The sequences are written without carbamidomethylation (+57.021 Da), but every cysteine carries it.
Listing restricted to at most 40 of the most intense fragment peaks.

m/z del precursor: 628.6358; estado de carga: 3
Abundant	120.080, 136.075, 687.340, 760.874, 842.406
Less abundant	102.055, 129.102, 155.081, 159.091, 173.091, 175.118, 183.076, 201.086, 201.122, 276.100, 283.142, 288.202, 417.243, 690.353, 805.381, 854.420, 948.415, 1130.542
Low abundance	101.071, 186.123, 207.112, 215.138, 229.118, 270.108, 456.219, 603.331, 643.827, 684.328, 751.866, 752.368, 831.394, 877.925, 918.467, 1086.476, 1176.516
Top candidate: EAYFSRPDIDSWELR
ID confidence: near certain, 99%
Modifications: none | Calculated monoisotopic mass: 1882.8850 Da | Precursor error: +0.3 ppm | Explained intensity: 84% | Backbone bonds with an ion: 12 of 14 | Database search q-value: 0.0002 | Protein match: Cytochrome c oxidase subunit 5A, mitochondrial (LOC116286447, A0A6P8GZ86) | Location: 44-58 | Observed mass: 1882.886 Da | Stretches of unproven order: P7-D8, S11-W12
What each peak is: 102.055: a1 | 120.080: F immonium | 136.075: Y immonium | 159.091: W immonium | 173.091: a2 | 175.118: y1 | 183.076: b2-H2O | 201.086: b2 | 201.122: DI-CO internal | 229.118: DI internal | 288.202: y2 | 417.243: y3 | 456.219: SRPD internal | 643.827: y10(2+) | 687.340: y11(2+) | 690.353: y5 | 751.866: y12-H2O(2+) | 752.368: y12-NH3(2+) | 760.874: y12(2+) | 805.381: y6 | 842.406: y13(2+) | 877.925: y14(2+) | 918.467: y7 | 948.415: b8-H2O | 1130.542: y9 | 1176.516: b10-H2O

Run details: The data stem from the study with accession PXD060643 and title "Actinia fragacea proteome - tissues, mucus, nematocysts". The sample derives from Actinia fragacea. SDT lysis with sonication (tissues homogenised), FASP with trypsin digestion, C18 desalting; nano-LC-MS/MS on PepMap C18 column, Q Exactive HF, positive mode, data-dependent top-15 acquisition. Sample details: extract: SDT buffer protein extract, trypsin digest. For digestion, trypsin was used. Mass spectrometer: Q Exactive HF.